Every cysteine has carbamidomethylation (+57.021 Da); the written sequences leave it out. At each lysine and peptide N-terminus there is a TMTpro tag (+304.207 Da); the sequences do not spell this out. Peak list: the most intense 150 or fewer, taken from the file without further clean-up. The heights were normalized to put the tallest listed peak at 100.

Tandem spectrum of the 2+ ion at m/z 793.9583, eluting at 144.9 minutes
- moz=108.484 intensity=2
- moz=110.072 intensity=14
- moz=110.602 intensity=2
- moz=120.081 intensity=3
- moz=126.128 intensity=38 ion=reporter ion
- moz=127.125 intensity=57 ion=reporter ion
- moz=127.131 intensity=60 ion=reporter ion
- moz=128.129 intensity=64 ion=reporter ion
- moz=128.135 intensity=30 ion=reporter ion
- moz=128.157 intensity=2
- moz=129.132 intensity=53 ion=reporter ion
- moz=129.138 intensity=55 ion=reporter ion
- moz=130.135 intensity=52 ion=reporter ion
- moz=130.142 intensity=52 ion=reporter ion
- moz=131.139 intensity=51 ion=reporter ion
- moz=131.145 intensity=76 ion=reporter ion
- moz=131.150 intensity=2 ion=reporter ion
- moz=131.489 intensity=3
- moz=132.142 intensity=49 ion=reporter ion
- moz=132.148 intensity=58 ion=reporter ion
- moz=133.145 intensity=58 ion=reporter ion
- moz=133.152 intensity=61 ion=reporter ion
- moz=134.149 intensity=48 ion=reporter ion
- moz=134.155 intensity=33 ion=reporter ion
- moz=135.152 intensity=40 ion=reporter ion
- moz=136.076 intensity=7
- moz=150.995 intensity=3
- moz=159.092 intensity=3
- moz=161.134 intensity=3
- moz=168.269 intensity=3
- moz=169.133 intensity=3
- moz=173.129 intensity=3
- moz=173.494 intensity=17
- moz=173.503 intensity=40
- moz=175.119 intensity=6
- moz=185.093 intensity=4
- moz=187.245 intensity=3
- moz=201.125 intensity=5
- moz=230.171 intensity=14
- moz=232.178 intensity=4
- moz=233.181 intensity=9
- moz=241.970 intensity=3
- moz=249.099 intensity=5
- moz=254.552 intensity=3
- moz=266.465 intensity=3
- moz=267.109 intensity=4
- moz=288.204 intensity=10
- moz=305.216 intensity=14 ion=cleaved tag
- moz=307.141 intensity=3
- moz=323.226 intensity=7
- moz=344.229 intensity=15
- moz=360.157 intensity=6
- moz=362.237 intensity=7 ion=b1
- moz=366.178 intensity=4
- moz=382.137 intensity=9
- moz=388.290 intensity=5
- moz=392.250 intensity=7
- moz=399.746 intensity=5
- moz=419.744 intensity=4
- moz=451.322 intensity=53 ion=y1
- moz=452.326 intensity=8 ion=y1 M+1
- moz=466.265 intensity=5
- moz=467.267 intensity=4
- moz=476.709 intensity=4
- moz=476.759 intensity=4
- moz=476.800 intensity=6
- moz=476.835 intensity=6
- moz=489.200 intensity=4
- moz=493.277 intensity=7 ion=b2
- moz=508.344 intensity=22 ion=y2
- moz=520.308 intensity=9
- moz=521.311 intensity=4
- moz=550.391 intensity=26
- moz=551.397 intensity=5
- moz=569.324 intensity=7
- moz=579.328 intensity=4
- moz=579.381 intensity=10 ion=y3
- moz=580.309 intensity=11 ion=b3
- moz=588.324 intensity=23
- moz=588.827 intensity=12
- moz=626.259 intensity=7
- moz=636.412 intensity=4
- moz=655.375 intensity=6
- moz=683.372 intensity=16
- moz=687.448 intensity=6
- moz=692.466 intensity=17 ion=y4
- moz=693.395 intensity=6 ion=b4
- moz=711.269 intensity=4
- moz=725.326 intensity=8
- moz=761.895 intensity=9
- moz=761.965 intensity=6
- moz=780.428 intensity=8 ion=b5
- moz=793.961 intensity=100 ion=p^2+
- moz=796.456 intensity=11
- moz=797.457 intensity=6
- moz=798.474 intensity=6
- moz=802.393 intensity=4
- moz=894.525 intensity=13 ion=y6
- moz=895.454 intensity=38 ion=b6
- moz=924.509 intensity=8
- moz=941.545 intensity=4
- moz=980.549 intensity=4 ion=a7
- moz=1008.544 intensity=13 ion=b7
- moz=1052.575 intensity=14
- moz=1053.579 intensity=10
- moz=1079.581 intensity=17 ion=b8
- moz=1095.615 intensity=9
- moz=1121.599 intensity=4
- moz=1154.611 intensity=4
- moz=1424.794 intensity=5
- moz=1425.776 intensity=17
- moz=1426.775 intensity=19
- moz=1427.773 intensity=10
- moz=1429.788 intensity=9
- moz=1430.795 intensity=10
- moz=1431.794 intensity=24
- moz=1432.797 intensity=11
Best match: GMSISDLAGK - 99%
Modifications: only the fixed ones; Formula: C56[13C]14H121N13[15N]4O21S; Explained intensity: 68%; Bonds covered: 9 of 9; Measured neutral mass: 1585.902 Da

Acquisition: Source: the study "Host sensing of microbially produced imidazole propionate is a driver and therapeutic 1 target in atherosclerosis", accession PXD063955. Sample origin: Mus musculus. Protein cleavage by trypsin. The instrument was Orbitrap Fusion, and the fragmentation method was HCD.